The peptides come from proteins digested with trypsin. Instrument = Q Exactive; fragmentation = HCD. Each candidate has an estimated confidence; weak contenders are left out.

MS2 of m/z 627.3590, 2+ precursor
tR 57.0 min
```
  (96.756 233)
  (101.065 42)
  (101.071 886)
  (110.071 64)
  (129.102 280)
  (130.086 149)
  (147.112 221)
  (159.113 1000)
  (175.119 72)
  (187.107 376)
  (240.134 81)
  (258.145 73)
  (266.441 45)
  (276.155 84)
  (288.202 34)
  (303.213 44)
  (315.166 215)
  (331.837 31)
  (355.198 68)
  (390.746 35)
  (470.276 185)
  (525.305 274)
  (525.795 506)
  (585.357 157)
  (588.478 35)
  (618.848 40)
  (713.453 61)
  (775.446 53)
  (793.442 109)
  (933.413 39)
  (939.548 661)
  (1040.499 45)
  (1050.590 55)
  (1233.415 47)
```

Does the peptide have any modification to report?
No, nothing to report.

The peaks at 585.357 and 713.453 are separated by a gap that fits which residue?
The two peaks differ by 128.096; this matches lysine (K), residue mass 128.095.

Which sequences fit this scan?
SVQPEKPLVEK (99%)

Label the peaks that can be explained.
Q immonium 101.071
y1-H2O 129.102
y1-NH3 130.086
y1 147.112
a2 159.113
b2 187.107
y2-H2O 258.145
y2 276.155
b3 315.166
internal-PEK 355.198
y8^2+ 470.276
y9-H2O^2+ 525.305
y9-NH3^2+ 525.795
y5 585.357
precursor-NH3^2+ 618.848
y6 713.453
y8 939.548